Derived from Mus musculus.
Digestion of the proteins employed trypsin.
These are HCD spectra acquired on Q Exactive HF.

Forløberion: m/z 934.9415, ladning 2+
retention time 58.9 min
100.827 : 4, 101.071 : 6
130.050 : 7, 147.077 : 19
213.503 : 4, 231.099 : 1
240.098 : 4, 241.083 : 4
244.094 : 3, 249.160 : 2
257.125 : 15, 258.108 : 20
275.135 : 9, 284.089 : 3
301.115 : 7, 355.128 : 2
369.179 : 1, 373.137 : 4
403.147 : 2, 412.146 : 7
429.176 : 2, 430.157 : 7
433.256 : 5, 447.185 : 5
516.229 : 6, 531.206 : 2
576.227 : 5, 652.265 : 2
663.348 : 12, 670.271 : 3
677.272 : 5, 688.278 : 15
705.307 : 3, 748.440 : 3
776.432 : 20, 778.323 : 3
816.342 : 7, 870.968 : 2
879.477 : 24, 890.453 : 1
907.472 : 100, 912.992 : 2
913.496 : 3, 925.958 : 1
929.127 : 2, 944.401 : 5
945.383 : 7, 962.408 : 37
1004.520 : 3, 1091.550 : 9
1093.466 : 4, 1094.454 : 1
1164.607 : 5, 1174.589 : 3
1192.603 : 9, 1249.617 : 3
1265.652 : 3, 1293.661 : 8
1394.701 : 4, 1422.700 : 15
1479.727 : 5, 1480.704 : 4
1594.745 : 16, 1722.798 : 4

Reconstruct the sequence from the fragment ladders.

Since the precursor at m/z 934.9415 has charge 2+, its neutral mass is 1867.868 Da.

y series, read from the C-terminus, starting from water plus a proton (19.018):
y1 147.077: +128.059 = Q
y2 275.135: +128.058 = Q
y4 447.185: +172.050 = a gap consistent with D + G
y5 576.227: +129.042 = E
y6 677.272: +101.045 = T
y7 778.323: +101.051 = T
y9 962.408: +184.085 = a gap consistent with P + S
Subtract the last y ion from the whole peptide (MH+): 906.47 = a gap, not read here

b series from the N-terminal end, starting value H+ (1.007):
b ion 433.256: +432.249 = a gap, not read here
b ion 663.348: +230.092 = a gap consistent with E + T, or M + V
b ion 776.432: +113.084 = L/I
b ion 907.472: +131.040 = M
b ion 1004.520: +97.048 = P
b ion 1091.550: +87.030 = S
b ion 1192.603: +101.053 = T
b ion 1293.661: +101.058 = T
b ion 1422.700: +129.039 = E
b ion 1479.727: +57.027 = G
b ion 1594.745: +115.018 = D
b ion 1722.798: +128.053 = Q
Difference between MH+ less water and the last b ion: 128.07 = Q

Combined: (432.249 Da)(230.092 Da)LMPSTTEGDQQ. These steps give only the mass of each gap. L is written for L/I.

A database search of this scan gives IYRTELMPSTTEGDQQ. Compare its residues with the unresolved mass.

IYR accounts for the 432.249 gap (calc. 432.249).
TE accounts for the 230.092 gap (calc. 230.090).
Its calculated mass is 1867.862 Da, and the precursor gives 1867.868.

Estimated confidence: secure, 99%
Fragment annotation:
y1	147.077
y2	275.135
y4	447.185
y5	576.227
y6	677.272
y7	778.323
y9	962.408
b3	433.256
b5	663.348
b6	776.432
b7	907.472
b8	1004.520
b9	1091.550
b10	1192.603
b11	1293.661
b12	1422.700
b13	1479.727
b14	1594.745
b15	1722.798
y1-NH3	130.050
y2-H2O	257.125
y2-NH3	258.108
y3-NH3	373.137
y4-H2O	429.176
y4-NH3	430.157
y9-H2O	944.401
y9-NH3	945.383
b7-NH3	890.453
b10-H2O	1174.589
a2	249.160
a6	748.440
a7	879.477
a10	1164.607
a11	1265.652
a12	1394.701
internal TE	231.099
internal DQ	244.094
internal GDQ	301.115
internal TEGD	403.147
internal PSTTE	516.229
imm Q	101.071